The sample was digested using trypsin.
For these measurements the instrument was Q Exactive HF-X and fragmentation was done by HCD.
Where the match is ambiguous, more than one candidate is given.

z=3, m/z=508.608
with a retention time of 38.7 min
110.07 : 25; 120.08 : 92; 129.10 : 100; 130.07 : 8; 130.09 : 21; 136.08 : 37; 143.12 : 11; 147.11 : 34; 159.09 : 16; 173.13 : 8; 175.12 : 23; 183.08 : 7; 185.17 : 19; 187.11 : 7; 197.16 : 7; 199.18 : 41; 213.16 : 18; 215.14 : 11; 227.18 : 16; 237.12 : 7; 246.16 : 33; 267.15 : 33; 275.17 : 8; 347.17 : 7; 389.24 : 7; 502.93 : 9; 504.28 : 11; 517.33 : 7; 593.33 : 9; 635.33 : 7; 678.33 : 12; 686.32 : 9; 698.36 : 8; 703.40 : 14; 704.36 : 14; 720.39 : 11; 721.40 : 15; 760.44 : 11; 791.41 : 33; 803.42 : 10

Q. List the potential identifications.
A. KLETYEGWKLEK [0.99]

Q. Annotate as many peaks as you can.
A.
y(1): 147.11
y(3): 389.24
y(4): 517.33
y(5): 703.40
y(6): 760.44
y(11)²⁺: 698.36
b(5): 635.33
y(1)-H2O: 129.10
y(1)-NH3: 130.09
y(2)-NH3²⁺: 130.07
p-NH3³⁺: 502.93
immonium Y: 136.08
immonium W: 159.09

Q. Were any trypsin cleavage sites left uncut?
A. Yes, 2: after K1 and K9.

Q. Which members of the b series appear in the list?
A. b5.